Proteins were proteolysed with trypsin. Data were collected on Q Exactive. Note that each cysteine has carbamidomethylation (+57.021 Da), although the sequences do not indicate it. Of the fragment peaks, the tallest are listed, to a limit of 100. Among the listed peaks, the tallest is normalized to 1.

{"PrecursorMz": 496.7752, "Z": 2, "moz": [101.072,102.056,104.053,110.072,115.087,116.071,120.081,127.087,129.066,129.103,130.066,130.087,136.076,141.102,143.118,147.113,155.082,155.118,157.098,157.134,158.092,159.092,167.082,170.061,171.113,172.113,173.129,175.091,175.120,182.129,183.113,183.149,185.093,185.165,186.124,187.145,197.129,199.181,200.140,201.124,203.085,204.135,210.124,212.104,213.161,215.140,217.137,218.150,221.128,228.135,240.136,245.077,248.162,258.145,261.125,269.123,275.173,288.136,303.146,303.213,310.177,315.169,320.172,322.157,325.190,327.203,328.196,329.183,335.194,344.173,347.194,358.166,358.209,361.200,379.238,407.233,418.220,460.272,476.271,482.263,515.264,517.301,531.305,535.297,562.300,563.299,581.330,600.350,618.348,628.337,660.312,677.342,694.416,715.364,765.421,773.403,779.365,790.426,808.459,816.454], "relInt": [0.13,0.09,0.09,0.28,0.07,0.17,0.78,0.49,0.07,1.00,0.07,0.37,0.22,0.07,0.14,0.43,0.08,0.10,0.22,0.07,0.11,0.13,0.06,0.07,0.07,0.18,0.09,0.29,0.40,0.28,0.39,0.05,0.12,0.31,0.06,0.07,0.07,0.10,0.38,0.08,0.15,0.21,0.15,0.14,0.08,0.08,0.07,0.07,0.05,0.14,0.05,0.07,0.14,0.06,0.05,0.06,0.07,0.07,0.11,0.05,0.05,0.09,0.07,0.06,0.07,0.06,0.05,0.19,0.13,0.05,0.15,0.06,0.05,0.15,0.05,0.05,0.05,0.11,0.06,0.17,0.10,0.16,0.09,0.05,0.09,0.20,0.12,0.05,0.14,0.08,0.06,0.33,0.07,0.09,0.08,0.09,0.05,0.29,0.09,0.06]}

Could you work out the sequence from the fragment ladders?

A precursor at m/z 496.7752 with charge 2+ means a neutral mass of 991.536 Da.

y ions read from the C-terminal end; the starting point is water plus a proton (19.018):
y1 147.113: +128.095 = K
y2 248.162: +101.049 = T
y3 335.194: +87.032 = S
y4 482.263: +147.069 = F
y5 581.330: +99.067 = V
y6 694.416: +113.086 = L/I
y7 808.459: +114.043 = N
Beyond the last y ion, up to the whole peptide (MH+): 184.08 = possibly P + S

Result: <184.08>NLVFSTK, incomplete where a mass is shown. Any L could be I.

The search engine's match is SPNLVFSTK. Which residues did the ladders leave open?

SP weighs 184.085, for the gap of 184.08.
The whole peptide comes to 991.534 Da, against 991.536 measured.

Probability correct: 99%
Interpreted peaks: y1 = 147.113, y2 = 248.162, y3 = 335.194, y4 = 482.263, y5 = 581.330, y6 = 694.416, y7 = 808.459, b2 = 185.093, y1-H2O = 129.103, y1-NH3 = 130.087, b2-H2O = 167.082, a2 = 157.098, Imm-F = 120.081